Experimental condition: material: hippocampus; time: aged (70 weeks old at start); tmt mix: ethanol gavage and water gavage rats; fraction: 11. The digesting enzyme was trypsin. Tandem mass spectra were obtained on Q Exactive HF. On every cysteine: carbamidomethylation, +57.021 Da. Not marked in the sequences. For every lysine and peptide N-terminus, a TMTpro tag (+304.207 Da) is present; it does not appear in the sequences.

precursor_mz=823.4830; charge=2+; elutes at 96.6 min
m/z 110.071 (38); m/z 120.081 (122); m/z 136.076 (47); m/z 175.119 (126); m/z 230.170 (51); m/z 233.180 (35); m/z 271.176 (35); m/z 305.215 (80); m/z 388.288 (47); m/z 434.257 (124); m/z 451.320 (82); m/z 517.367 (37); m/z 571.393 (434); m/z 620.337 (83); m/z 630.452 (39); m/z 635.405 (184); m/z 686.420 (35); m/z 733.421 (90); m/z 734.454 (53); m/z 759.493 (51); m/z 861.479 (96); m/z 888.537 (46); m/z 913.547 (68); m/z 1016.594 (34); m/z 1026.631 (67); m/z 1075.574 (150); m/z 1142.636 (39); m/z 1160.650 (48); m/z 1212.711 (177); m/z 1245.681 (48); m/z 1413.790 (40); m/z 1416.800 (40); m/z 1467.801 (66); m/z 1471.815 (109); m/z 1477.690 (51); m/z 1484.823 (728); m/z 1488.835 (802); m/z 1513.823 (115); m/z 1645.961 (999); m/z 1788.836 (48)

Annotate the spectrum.
1645.961 = precursor; 571.393 = y(5); 1212.711 = y(10); 1075.574 = b(6); 175.119 = y(1); 434.257 = b(1); 861.479 = b(4); 733.421 = b(3); 620.337 = b(2); 305.215 = cleaved tag; 913.547 = y(8); 1026.631 = y(9); 1245.681 = b(8); 686.420 = y(6); 271.176 = y(2)-17

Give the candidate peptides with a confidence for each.
EWIQVDLGLLR (99%)

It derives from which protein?
Neuropilin-1 (Nrp1, Q9QWJ9), residues 324 to 334.

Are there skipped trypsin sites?
No missed cleavages.